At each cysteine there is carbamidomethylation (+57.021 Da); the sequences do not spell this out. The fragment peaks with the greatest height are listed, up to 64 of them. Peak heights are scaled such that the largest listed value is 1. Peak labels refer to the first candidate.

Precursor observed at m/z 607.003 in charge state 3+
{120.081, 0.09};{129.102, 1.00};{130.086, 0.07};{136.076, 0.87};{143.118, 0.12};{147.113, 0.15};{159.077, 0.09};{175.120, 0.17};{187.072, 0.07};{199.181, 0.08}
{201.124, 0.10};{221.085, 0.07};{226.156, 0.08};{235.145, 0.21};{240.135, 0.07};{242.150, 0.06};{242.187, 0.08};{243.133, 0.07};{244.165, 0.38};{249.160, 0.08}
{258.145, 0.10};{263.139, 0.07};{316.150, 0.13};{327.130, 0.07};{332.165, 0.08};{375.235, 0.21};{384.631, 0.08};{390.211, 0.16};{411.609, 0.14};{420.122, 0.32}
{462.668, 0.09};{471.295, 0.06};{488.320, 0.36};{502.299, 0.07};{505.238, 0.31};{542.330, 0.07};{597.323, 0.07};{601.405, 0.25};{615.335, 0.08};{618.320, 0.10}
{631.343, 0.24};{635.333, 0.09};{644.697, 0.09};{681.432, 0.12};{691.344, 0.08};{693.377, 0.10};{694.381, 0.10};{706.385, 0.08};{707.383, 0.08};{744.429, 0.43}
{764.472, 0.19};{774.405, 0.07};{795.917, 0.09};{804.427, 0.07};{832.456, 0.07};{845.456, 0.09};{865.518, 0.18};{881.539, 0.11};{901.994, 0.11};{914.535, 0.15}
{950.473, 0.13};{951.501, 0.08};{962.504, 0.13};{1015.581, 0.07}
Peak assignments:
y1-18: 129.102
y1-17: 130.086
imm. Y: 136.076
y1: 147.113
b2: 242.187
y2-17: 258.145
y4: 502.299
y5: 631.343
b6: 691.344
y6: 744.429
b7: 804.427
y8: 914.535
b9: 962.504
y9: 1015.581
Top candidate: IKNYDGLTGILENLQK (0.99)
Elemental formula: C81H135N21O26
Theoretical neutral mass: 1817.9887 Da
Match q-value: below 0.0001
Source protein: VWFA domain-containing protein (A0A8C4F4P2)
Organism: Dicentrarchus labrax
Neutral mass: 1817.987 Da

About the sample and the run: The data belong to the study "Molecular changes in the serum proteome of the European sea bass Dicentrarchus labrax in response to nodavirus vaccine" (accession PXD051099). Taxon: Dicentrarchus labrax. Sample conditions: material: blood serum. The protease here was trypsin. Instrument: Orbitrap Exploris 480.